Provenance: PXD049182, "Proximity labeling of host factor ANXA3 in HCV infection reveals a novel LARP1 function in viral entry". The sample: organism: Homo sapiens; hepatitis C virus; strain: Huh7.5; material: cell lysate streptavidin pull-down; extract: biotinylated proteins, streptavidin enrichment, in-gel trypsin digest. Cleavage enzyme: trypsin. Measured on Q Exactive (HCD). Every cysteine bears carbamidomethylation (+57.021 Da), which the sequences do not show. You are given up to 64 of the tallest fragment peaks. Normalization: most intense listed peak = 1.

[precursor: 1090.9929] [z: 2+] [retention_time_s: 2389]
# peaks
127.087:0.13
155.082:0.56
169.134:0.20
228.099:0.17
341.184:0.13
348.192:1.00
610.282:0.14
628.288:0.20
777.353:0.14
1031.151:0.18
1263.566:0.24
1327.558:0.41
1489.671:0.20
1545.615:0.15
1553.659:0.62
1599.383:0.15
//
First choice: GPVSGTEPEPVYSM[Oxidation]EAADYR[Label:13C(6)15N(4)]
Posterior probability: 60%
Precursor neutral mass: 2179.971 Da
Ions assigned: 348.192: y2+, 1553.659: y13+, 777.353: y13++, 155.082: b2+, 341.184: b4+, 628.288: b7+, 610.282: b7-H2O+, 127.087: a2+